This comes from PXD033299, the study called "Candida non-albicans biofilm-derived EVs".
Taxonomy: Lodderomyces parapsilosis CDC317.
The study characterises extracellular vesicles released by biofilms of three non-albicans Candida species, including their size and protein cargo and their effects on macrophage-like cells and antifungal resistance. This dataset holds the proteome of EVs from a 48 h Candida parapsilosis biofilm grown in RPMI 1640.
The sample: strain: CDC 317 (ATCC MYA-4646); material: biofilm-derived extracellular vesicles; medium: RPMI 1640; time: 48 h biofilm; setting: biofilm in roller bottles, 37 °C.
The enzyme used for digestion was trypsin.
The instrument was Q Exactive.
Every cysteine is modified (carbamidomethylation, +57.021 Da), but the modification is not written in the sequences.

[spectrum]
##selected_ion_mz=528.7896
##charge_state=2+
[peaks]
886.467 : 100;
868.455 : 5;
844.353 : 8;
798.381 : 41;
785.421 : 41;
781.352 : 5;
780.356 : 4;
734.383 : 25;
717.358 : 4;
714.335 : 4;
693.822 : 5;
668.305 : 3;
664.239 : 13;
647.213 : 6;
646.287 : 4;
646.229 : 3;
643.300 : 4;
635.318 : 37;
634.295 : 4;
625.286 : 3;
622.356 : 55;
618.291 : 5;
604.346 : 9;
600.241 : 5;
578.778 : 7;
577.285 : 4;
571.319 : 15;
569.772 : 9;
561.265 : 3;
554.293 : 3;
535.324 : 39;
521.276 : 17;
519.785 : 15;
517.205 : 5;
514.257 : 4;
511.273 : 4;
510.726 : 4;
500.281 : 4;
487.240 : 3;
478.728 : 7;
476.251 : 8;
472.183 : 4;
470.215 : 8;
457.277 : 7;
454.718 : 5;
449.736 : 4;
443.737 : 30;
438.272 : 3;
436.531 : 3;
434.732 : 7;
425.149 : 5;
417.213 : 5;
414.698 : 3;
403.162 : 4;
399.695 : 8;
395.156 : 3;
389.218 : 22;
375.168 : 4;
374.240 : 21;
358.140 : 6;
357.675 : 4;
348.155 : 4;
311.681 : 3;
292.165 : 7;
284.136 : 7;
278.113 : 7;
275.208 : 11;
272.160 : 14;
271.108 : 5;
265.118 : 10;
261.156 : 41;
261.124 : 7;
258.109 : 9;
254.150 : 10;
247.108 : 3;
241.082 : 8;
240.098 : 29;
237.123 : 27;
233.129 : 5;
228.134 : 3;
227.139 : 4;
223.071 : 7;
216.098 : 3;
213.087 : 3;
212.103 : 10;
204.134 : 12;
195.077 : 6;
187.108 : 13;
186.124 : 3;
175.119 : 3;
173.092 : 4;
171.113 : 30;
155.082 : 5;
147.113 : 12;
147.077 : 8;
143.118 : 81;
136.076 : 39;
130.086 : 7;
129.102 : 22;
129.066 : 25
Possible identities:
- GITYSPYKK | 99%
Modified residues: none | Chemical formula: C50H77N11O14 | Explained intensity: 52% | Protein match: Uncharacterized protein (CPAR2_106500, G8B830) | Taxon: Candida parapsilosis
Peak annotations: [(129.10, "y1-H2O"), (130.09, "y1-NH3"), (136.08, "Y immonium"), (143.12, "a2"), (147.11, "y1"), (171.11, "b2"), (233.13, "int PY-CO"), (237.12, "int TY-CO"), (247.11, "int TY-H2O"), (254.15, "b3-H2O"), (261.12, "int PY"), (265.12, "int TY"), (272.16, "b3"), (275.21, "y2"), (292.17, "int YK"), (311.68, "y5 2+"), (348.16, "int YSP"), (389.22, "int PYK"), (417.21, "b4-H2O"), (434.73, "y7-H2O 2+"), (438.27, "y3"), (443.74, "y7 2+"), (476.25, "int SPYK"), (500.28, "y8 2+"), (519.79, "precursor-H2O 2+"), (535.32, "y4"), (604.35, "y5-H2O"), (622.36, "y5"), (785.42, "y6"), (868.46, "y7-H2O"), (886.47, "y7")]